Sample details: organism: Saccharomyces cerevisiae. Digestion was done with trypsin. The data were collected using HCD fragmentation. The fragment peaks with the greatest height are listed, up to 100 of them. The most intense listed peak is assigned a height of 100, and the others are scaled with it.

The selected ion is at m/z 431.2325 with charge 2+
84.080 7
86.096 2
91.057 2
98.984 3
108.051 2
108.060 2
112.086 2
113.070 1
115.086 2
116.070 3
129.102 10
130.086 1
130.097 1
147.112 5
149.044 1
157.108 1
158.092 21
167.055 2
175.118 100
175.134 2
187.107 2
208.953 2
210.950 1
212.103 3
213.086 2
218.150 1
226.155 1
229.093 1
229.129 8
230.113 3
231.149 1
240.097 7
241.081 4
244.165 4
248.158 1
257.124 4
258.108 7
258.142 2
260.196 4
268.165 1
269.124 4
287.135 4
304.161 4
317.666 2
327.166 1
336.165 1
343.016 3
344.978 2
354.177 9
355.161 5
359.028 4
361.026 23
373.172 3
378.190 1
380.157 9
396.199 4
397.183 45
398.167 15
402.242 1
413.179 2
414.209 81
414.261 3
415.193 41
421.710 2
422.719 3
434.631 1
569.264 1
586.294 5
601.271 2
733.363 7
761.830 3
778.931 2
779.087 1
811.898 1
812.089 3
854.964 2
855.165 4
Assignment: KFNNNPK
Estimated confidence: 0.90
Also possible: nothing close
PTMs: none
Chemical formula: C38H60N12O11
Monoisotopic mass: 860.4505 Da
Precursor mass error: -0.0 ppm
Cleavages seen: 4 of 6
Order not fixed by the main ion series: none
Matched peaks: 147.11 y1; 244.17 y2; 586.29 y5; 733.36 y6; 129.10 y1-H2O; 130.09 y1-NH3; 226.16 y2-H2O; 569.26 y5-NH3; 601.27 b5-NH3; 422.72 precursor-NH3^2; 84.08 imm K-NH3